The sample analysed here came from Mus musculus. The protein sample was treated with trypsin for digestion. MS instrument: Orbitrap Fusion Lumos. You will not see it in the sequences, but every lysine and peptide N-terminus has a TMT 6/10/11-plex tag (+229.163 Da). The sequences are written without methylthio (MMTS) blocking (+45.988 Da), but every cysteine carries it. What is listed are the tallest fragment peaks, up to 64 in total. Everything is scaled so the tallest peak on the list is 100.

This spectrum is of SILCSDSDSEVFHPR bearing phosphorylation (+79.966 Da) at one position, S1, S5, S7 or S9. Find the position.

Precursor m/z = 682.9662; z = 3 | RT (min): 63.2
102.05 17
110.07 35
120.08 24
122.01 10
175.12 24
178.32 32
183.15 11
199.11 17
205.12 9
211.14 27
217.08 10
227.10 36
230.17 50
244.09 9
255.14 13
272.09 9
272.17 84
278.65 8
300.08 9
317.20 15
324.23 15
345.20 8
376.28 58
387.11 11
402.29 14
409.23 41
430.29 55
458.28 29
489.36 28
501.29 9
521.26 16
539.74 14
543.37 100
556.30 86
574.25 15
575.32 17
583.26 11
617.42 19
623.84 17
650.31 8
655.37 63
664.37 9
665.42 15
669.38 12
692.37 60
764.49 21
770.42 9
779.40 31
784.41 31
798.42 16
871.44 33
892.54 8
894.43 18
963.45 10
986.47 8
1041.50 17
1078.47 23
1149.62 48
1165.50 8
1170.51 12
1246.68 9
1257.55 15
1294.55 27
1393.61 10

b5 at 779.40 and b6 at 894.43: consistent with S7, not with S5. When tested against y7 at 871.44 and y8 at 986.47, the placement at S7 holds and the placement at S9 does not. A fit to b2 at 430.29, b3 at 543.37 and b4 at 692.37 is obtained with S7 and not with S1. SILCSDS(ph)DSEVFHPR, with S7 as the site.

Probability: 0.99
Peak assignments:
m/z 102.05: Imm-E
m/z 110.07: Imm-H
m/z 120.08: Imm-F
m/z 175.12: y1
m/z 205.12: y3 2+
m/z 217.08: SE internal
m/z 230.17: cleaved tag
m/z 255.14: y2-NH3
m/z 272.17: y2
m/z 278.65: y4 2+
m/z 317.20: b1
m/z 402.29: a2
m/z 409.23: y3
m/z 430.29: b2
m/z 543.37: b3
m/z 556.30: y4
m/z 650.31: parent-H3PO4 3+
m/z 655.37: y5
m/z 664.37: a4
m/z 692.37: b4
m/z 779.40: b5
m/z 784.41: y6
m/z 871.44: y7
m/z 894.43: b6
m/z 963.45: b7-H3PO4
m/z 986.47: y8
m/z 1078.47: b8-H3PO4
m/z 1165.50: b9-H3PO4
m/z 1170.51: y10-H3PO4
m/z 1257.55: y11-H3PO4
m/z 1294.55: b10-H3PO4
m/z 1393.61: b11-H3PO4